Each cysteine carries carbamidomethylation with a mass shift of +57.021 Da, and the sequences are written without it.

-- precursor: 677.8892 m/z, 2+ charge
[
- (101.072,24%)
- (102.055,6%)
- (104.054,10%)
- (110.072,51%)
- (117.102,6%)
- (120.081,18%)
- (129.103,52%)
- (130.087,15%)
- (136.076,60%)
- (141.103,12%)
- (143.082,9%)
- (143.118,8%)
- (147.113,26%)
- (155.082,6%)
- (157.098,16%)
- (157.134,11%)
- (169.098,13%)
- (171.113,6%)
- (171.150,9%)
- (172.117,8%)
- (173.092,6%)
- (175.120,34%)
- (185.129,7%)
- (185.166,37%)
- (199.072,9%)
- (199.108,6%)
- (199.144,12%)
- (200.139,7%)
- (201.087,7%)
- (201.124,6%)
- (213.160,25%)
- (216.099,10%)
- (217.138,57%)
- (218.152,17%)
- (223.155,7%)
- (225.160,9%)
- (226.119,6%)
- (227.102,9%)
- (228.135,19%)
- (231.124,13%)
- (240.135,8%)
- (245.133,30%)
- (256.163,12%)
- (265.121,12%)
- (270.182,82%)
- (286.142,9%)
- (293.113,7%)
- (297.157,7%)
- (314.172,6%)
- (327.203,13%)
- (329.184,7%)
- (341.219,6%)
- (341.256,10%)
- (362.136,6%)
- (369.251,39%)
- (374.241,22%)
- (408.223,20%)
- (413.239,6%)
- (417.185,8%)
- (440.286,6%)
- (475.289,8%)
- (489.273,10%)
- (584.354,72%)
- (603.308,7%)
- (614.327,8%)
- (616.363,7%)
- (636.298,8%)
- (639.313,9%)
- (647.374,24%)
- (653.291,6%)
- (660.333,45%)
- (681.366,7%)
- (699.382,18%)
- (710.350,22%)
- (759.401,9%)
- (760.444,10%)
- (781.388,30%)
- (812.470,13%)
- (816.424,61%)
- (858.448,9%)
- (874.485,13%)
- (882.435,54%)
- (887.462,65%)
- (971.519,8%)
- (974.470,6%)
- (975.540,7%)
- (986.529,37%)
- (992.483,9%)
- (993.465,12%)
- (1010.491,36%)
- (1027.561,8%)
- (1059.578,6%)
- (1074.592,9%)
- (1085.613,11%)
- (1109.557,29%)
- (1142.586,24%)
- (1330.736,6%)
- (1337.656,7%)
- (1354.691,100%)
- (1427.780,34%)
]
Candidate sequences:
1. GVIVVAGVGNDGVAK (99%)
Precursor error: +1.6 ppm
Bond coverage: 12 of 14
From protein: Thermophilic serine proteinase (SRIMR7_15125, A0ABY3Z4W2)
Protein's organism: Streptomyces rimosus
Measured neutral mass: 1353.764 Da
Ions assigned: [(147.11, "y1+"), (218.15, "y2+"), (374.24, "y4+"), (489.27, "y5+"), (603.31, "y6+"), (660.33, "y7+"), (759.40, "y8+"), (816.42, "y9+"), (887.46, "y10+"), (986.53, "y11+"), (157.10, "b2+"), (270.18, "b3+"), (369.25, "b4+"), (130.09, "y1-NH3+"), (200.14, "y2-H2O+"), (201.12, "y2-NH3+"), (129.10, "a2+"), (341.26, "a4+"), (228.14, "int(VAG)"), (327.20, "int(VVAG)")]

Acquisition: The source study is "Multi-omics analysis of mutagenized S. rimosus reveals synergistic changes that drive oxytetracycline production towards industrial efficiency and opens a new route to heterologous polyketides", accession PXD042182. Organism: Streptomyces rimosus subsp. rimosus. Recorded for this sample: material: cells. Proteolysis was carried out with trypsin. The peptides were measured on Q Exactive HF. Multiply charged fragments may be listed at their singly charged m/z, since the data were charge-deconvoluted.